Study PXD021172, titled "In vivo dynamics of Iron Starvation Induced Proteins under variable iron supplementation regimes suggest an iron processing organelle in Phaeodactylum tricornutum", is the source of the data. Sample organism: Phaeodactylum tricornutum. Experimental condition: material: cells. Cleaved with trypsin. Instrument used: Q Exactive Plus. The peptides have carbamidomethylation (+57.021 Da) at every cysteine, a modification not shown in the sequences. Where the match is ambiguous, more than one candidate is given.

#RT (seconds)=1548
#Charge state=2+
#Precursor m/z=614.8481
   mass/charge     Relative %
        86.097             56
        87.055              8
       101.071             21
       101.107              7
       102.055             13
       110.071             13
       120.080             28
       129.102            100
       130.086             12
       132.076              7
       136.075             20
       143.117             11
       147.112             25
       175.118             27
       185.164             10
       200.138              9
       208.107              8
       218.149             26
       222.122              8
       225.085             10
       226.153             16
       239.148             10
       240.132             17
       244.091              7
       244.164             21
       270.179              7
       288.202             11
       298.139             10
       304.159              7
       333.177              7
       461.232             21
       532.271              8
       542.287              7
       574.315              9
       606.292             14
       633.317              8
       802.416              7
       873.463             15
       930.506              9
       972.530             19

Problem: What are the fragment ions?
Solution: y1 = 147.112, y2 = 218.149, y3 = 333.177, y5 = 461.232, y6 = 574.315, y9 = 873.463, y10 = 972.530, b5 = 542.287, y1-H2O = 129.102, y1-NH3 = 130.086, y2-H2O = 200.138, b2-H2O = 239.148, b2-NH3 = 240.132, a1 = 101.107, GAD internal = 244.091, Imm-L/I = 86.097, Imm-Q = 101.071

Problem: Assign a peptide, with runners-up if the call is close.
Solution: KQVADLIGADAK - very high, 99%

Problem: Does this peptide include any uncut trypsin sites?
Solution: n = 1; after K1.

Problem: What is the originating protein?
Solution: cysteine desulfurase (PTTT1_LOCUS46423, A0A8J9X822), residues 46 to 57.